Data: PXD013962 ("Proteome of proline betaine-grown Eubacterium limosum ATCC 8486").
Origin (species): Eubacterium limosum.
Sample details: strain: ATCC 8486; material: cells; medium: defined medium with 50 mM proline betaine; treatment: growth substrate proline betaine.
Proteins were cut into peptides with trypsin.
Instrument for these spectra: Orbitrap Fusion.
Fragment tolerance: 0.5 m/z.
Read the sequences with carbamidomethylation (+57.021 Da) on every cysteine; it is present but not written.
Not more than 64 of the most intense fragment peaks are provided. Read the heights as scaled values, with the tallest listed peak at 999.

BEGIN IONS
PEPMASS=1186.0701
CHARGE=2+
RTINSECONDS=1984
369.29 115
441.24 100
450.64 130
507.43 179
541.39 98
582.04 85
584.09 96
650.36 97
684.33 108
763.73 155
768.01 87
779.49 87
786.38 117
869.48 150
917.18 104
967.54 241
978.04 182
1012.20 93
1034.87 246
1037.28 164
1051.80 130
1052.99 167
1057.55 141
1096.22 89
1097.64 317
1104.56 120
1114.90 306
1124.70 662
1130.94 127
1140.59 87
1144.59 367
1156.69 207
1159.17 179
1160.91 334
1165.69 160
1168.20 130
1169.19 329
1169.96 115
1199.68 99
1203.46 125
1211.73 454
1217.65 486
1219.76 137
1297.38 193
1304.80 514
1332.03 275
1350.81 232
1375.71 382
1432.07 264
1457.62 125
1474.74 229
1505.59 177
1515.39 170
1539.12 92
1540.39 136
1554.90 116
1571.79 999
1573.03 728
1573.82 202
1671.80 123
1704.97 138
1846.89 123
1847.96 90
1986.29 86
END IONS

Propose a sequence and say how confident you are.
{"YFTISGMPVASGQYWNSLHGR": "99%"}

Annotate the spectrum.
y3 369.29, b4-18 507.43, y14^2 786.38, y7 869.48, y20^2 1104.56, y10-18 1199.68, b12 1211.73, y10 1217.65, y11 1304.80, y12 1375.71, y13 1474.74, y14-17 1554.90, y14 1571.79, b15-17 1671.80, y17 1846.89, y17 isotope 1847.96

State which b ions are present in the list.
b12.

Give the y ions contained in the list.
y3, y7, y10, y11, y12, y13, y14, y17 and y20.

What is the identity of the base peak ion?
The identity of the m/z 1571.79 peak is y14: the last 14 residues (PVASGQYWNSLHGR), charge 1+.

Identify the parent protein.
Flavodoxin family protein (B2M23_09710, A0AAC9QUH4), residues 134 to 154.